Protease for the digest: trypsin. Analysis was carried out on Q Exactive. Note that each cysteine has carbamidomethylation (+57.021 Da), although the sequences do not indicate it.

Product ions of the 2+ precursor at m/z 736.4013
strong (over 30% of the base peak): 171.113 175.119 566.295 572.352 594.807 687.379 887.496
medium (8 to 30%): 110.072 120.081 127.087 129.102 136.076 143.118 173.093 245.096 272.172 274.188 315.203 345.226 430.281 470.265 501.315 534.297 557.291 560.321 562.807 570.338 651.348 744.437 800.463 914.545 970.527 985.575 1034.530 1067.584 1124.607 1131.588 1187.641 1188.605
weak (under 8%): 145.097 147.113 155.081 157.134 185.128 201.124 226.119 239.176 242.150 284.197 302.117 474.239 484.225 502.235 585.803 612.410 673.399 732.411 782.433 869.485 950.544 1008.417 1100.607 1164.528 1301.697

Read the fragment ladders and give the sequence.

A precursor at m/z 736.4013 with charge 2+ means a neutral mass of 1470.788 Da.

Here is the y series, read from the C-terminus and starting from water plus a proton (19.018):
y1 175.119: +156.101 = R
y2 274.188: +99.069 = V
y 430.281: +156.093 = a gap (could be R, or G + V, in either order)
y 501.315: +71.034 = A
y 572.352: +71.037 = A
y 687.379: +115.027 = D
y 800.463: +113.084 = L/I
y 887.496: +87.033 = S
y 1034.530: +147.034 = M(+15.99)
y 1131.588: +97.058 = P
y 1188.605: +57.017 = G
y 1301.697: +113.092 = L/I
From the final y ion to the full peptide (MH+): 170.10 = a gap (could be A + V, or G + L/I, in either order)

The b-ion series, read from the N-terminus, with a start of 1.007 (one proton):
b2 171.113: +170.106 = a gap (could be A + V, or G + L/I, in either order)
b3 284.197: +113.084 = L/I

Reading, N- to C-terminus: <gap 170.106>LGPM[Oxidation]SLDAA<gap 156.093>VR (unresolved stretches are given as masses). L stands for leucine or isoleucine, which have the same mass.

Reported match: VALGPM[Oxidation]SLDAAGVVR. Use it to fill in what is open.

VA weighs 170.106, for the gap of 170.106.
GV weighs 156.090, for the gap of 156.093.
Its calculated mass is 1470.786 Da, and the precursor gives 1470.788.

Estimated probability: 0.99
Fragment matches:
566.295: y11^2
687.379: y7
887.496: y9
171.113: b2
572.352: y6
594.807: y12^2
175.119: y1
800.463: y8
651.348: y13^2
1188.605: y12
1124.607: y12-CH4SO
1067.584: y11-CH4SO
534.297: y11-CH4SO^2
245.096: int. PM[Oxidation]
143.118: a2
501.315: y5
430.281: y4
1131.588: y11
1034.530: y10
562.807: y12-CH4SO^2
274.188: y2
127.087: int. GP-CO
557.291: y11-H2O^2
155.081: int. GP
585.803: y12-H2O^2
185.128: int. AL
157.134: int. AL-CO
201.124: int. SL
242.150: int. ALG
284.197: b3
869.485: y9-H2O
302.117: int. GPM[Oxidation]
1301.697: y13
Probably co-isolated: TALSDAGIALGTVQR [z=2] - b2 173.093, y6 673.399, y7 744.437, y9 914.545, b11 970.527, y10 985.575, y11 1100.607, y12 1187.641